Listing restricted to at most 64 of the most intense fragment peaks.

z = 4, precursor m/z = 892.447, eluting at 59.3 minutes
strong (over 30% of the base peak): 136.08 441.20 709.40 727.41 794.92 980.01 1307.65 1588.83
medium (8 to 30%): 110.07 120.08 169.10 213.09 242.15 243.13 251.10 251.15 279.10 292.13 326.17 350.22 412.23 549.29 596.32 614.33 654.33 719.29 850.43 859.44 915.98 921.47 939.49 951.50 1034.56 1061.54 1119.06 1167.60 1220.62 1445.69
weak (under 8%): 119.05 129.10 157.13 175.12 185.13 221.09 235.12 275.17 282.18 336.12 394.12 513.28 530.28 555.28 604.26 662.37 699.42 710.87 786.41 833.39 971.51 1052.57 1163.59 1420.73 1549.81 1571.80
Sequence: LHVYTLPDLDYDYGALEPAISGEIMQLHHQK
Confidence: very high
Chemical formula: C162H244N40O49S; Calculated monoisotopic mass: 3565.7552 Da; Cleavages seen: 25 of 30; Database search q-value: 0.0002; Protein match: Superoxide dismutase (LOC100101896, I1JYA9); Position in protein: 37-67; Taxon: Glycine max; Specificity: one end was not made by the enzyme
Fragment ions: {"136.08": "imm. Y", "794.92": "y14++", "727.41": "b6", "1307.65": "y11", "441.20": "int. PDLD", "709.40": "b6-H2O", "980.01": "y18++", "1588.83": "y14", "1167.60": "b10", "859.44": "y15++", "719.29": "int. PDLDYD", "915.98": "y16++", "213.09": "int. PD", "251.15": "b2", "921.47": "y7", "1220.62": "y10", "1119.06": "y20++", "251.10": "int. DY-CO", "850.43": "y15-H2O++", "1061.54": "y19++", "412.23": "y3", "1034.56": "y8", "939.49": "b8", "169.10": "int. PA", "350.22": "b3", "951.50": "y17++", "279.10": "int. DY", "549.29": "y4", "243.13": "int. LE", "1445.69": "b12", "326.17": "int. LPD", "614.33": "b5", "110.07": "imm. H", "242.15": "int. QL", "292.13": "int. YGA", "596.32": "b5-H2O", "654.33": "y11++", "275.17": "y2", "786.41": "y14-NH3++", "699.42": "a6", "662.37": "y5", "394.12": "int. DYD", "1420.73": "y12", "710.87": "y12++", "282.18": "int. PAI", "157.13": "int. AL-CO", "221.09": "int. YG", "555.28": "int. PAISGE", "185.13": "int. AL", "530.28": "y14+++", "1052.57": "b9", "513.28": "b4", "129.10": "y1-H2O", "971.51": "y18-NH3++", "833.39": "b14++", "336.12": "int. DYG", "604.26": "int. PDLDY", "1163.59": "y9", "1571.80": "y14-NH3"}

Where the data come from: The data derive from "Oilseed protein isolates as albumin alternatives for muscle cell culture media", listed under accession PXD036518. Sample details: organism: Glycine max; material: soybean protein isolate; extract: alkaline extraction, acid precipitation, soluble at pH 7.2, ultrafiltration 3 kDa. Digestion protease: trypsin. Spectra were recorded on Orbitrap Exploris 480 using HCD fragmentation.